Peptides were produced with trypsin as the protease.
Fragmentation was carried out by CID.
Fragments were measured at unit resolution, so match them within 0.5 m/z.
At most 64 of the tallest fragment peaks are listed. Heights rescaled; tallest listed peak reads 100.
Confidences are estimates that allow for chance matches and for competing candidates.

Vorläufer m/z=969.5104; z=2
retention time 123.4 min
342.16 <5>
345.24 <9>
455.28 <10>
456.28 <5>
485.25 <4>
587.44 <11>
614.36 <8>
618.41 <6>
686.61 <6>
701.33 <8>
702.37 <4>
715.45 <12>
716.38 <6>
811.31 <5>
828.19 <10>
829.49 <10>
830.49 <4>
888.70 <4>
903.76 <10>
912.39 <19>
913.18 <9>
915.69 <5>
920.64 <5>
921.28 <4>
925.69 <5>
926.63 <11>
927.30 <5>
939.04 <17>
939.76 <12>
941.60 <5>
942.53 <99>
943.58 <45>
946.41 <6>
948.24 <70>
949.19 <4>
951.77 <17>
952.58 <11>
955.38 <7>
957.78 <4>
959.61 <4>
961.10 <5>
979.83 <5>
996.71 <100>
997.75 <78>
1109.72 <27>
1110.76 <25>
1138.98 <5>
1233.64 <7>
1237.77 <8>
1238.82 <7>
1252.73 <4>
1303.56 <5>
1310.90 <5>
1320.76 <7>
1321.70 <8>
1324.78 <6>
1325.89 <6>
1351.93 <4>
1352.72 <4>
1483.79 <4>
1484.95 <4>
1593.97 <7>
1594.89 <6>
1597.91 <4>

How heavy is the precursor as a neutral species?
It comes to 1937.006 Da, via (m/z − 1.00728) × 2.

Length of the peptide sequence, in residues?
It contains 18 residues.

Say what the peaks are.
345.24: y3+ +TPK | 587.44: y5+ +LE | 686.61: y6+ +V | 996.71: y9+ +PNV | 1109.72: y10+ +I | 1237.77: y11+ +Q | 1324.78: y12+ +S | 912.39: y17++ | 485.25: b5+ | 614.36: b6+ +E | 701.33: b7+ +S | 829.49: b8+ +Q | 942.53: b9+ +I | 1252.73: b12+ +PNV | 1593.97: b15+ +VLE | 903.76: y17-H2O++ | 702.37: b7+ iso1 | 830.49: b8+ iso1 | 943.58: b9+ iso1 | 997.75: y9+ iso1 | 1238.82: y11+ iso1 | 1594.89: b15+ iso1

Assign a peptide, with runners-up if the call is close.
[+43.0058]-AGLAEESQIPNVVLETPK
Match probability: 85%

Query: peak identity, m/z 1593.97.
The signal at m/z 1593.97 is annotated b15+: the first 15 residues (AGLAEESQIPNVVLE), charge 1+.

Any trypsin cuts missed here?
None.

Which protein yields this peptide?
Arginine--tRNA ligase (argS, P46906), residues 22 to 39.